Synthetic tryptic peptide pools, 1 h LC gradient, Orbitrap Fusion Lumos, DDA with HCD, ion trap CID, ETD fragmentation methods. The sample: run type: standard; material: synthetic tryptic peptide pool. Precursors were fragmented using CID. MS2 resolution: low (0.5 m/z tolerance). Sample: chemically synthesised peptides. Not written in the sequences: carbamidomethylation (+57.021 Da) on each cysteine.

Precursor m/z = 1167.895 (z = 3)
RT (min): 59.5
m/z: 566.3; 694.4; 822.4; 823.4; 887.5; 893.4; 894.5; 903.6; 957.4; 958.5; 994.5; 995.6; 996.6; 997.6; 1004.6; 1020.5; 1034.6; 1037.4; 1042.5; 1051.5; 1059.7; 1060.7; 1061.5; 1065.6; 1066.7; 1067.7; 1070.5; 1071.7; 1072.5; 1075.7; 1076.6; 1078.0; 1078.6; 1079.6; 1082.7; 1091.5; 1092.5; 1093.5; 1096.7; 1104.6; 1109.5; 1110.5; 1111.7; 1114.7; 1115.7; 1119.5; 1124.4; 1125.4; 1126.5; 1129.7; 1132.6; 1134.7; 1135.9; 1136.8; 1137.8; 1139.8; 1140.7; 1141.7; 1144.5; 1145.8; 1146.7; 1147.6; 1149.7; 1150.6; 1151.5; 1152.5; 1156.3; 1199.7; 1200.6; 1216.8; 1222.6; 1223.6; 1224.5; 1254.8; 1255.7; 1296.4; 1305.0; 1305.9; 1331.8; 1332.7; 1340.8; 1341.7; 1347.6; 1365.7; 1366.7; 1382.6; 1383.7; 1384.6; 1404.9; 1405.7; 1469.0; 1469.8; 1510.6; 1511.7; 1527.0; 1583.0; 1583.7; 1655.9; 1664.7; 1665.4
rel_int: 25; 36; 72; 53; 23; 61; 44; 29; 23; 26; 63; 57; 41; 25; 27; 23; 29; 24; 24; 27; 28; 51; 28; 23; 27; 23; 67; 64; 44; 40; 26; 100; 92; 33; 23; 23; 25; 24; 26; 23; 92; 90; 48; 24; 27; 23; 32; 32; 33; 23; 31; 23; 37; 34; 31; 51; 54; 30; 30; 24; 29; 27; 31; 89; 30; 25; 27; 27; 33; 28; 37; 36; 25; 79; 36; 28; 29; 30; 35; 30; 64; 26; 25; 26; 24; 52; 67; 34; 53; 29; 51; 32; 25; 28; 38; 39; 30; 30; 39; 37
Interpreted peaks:
566.3: y(4)
694.4: y(5)
822.4: y(6)
887.5: b(8)
893.4: y(7)
894.5: y(7) isotope
903.6: b(16)²⁺
958.5: b(9)
994.5: y(8)
1034.6: y(16)²⁺
1051.5: b(18)-H2O²⁺
1060.7: b(18)²⁺
1078.0: y(17)²⁺
1091.5: y(9)-H2O
1092.5: y(9)-NH3
1109.5: y(9)
1140.7: b(19)²⁺
1200.6: b(11)
1222.6: y(10)
1254.8: b(21)²⁺
1305.0: b(22)²⁺
1340.8: b(23)²⁺
1347.6: b(12)
1382.6: y(11)
1404.9: b(24)²⁺
1469.0: b(25)²⁺
1510.6: y(12)
1511.7: y(12) isotope
1583.0: b(27)²⁺
1664.7: b(28)²⁺
First choice: GPLTFR(cit)DVAIEFSLEEWQCLDTAQQDLYR (prob. 80%)
Neutral mass: 3500.663 Da